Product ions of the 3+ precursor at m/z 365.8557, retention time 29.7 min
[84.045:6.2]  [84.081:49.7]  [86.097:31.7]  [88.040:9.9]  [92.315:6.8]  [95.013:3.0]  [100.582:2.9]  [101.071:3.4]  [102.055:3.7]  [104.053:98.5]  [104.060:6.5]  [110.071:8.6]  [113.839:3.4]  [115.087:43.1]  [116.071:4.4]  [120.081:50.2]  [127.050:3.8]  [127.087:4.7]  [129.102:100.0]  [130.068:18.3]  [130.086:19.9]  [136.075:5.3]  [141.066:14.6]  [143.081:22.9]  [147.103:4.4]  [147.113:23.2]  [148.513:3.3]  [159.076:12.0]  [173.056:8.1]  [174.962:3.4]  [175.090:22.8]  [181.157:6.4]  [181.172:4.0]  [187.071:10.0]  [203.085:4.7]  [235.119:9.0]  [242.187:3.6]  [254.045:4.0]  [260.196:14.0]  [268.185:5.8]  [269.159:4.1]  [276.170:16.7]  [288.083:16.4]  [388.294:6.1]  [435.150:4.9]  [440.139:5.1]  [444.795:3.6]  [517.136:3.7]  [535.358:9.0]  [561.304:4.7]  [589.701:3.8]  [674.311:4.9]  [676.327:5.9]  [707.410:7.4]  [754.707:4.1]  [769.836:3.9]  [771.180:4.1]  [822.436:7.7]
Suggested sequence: MAADGDFKIK (confidence 99%)
Elemental formula: C48H78N12O15S; Mass error: +2.0 ppm; Matched intensity: 63%; Protein: Galectin-1 (Lgals1, P16045); Location: 121-130; Neutral mass: 1094.545 Da; Termini: one end was not made by the enzyme
Labelled peaks:
  129.102 y1-H2O
  104.053 imm M
  120.081 imm F
  84.081 imm K-NH3
  86.097 imm L/I
  147.113 y1
  175.090 a2
  130.086 y1-NH3
  288.083 internal-DGD
  260.196 y2
  88.040 imm D
  535.358 y4
  822.436 y7
  707.410 y6
  388.294 y3
  268.185 y4 2+
  435.150 internal-DGDF
  203.085 b2
  242.187 y2-H2O

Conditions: In terms of species, the sample is from Mus musculus. Peptides were generated by digestion with trypsin. Instrument: Q Exactive.